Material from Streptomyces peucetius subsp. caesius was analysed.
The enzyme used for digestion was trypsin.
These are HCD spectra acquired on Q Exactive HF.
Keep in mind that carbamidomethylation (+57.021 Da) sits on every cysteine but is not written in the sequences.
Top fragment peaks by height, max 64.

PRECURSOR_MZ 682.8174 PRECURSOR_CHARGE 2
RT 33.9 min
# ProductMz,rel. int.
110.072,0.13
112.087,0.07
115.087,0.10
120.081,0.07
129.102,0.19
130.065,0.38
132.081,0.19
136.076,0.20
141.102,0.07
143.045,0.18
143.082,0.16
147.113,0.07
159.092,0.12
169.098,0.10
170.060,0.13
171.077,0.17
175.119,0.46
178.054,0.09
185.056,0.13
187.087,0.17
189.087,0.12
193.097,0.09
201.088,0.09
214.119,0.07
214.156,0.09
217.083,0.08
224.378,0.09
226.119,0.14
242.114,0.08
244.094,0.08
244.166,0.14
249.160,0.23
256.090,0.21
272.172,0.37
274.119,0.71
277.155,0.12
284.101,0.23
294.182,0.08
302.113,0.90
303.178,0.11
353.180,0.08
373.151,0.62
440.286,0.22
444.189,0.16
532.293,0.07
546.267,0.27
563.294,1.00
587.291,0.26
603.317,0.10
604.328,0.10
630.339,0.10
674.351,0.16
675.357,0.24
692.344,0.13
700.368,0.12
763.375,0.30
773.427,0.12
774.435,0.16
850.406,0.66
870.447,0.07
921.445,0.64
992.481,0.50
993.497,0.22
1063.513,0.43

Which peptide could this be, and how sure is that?
DWAAASAEPQYR [99%]

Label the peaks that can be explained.
| m/z | ion |
|---|---|
| 112.087 | immonium R-NH3 |
| 115.087 | internal-AA-CO |
| 136.076 | immonium Y |
| 143.082 | internal-AA |
| 159.092 | immonium W |
| 175.119 | y1+ |
| 201.088 | internal-AE |
| 214.119 | internal-AAA |
| 226.119 | internal-PQ |
| 274.119 | a2+ |
| 284.101 | b2-H2O+ |
| 302.113 | b2+ |
| 373.151 | b3+ |
| 444.189 | b4+ |
| 546.267 | y4-NH3+ |
| 563.294 | y4+ |
| 692.344 | y5+ |
| 763.375 | y6+ |
| 850.406 | y7+ |
| 921.445 | y8+ |
| 992.481 | y9+ |
| 1063.513 | y10+ |

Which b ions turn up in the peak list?
b2, b3 and b4.

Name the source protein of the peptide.
Ferritin-like domain-containing protein (OGH68_24130, A0ABY6IB73), residues 20 to 31.

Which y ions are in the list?
y1, y4, y5, y6, y7, y8, y9 and y10.

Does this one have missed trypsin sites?
No missed sites.